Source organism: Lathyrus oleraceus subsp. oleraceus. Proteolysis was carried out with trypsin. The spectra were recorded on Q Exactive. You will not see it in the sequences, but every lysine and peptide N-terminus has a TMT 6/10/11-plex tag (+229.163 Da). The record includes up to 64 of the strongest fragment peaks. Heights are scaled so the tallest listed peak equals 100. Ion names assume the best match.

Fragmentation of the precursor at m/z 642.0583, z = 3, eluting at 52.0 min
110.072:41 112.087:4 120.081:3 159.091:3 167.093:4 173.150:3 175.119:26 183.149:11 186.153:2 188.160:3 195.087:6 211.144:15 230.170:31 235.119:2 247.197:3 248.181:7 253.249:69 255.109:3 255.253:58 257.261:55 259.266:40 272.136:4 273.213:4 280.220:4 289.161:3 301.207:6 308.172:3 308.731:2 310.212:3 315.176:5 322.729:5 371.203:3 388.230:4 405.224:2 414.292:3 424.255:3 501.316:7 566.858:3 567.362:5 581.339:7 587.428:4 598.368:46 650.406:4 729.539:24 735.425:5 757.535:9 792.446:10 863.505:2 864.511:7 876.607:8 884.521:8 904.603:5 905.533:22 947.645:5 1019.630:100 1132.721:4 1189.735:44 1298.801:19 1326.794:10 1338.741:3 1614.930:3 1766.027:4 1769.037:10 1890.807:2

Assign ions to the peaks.
| m/z | ion |
|---|---|
| 175.119 | y1 +R |
| 289.161 | y2 +N |
| 388.230 | y3 +V |
| 501.316 | y4 +L |
| 598.368 | y5 +P |
| 735.425 | y6 +H |
| 792.446 | y7 +G |
| 905.533 | y8 +L |
| 587.428 | b1 +K |
| 322.729 | b2++ +G |
| 757.535 | b3 +L |
| 904.603 | b4 +F |
| 1019.630 | b5 +D |
| 1132.721 | b6 +L |
| 566.858 | b6++ |
| 1189.735 | b7 +G |
| 1326.794 | b8 +H |
| 272.136 | y2-NH3 |
| 371.203 | y3-NH3 |
| 581.339 | y5-NH3 |
| 729.539 | a3 |
| 876.607 | a4 |
| 1298.801 | a8 |
| 167.093 | internal-GH-CO |
| 183.149 | internal-PL-CO |
| 195.087 | internal-GH |
| 211.144 | internal-PL |
| 235.119 | internal-HP |
| 308.172 | internal-LGH |
| 310.212 | internal-PLV |
| 405.224 | internal-LGHP |
| 424.255 | internal-PLVN |
| 110.072 | Imm-H |
| 112.087 | Imm-R-NH3 |
| 120.081 | Imm-F |
| 230.170 | tag ion |

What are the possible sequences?
* KGLFDLGHPLVNR (confidence 99%)

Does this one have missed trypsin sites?
Yes: after K1 (1 in all).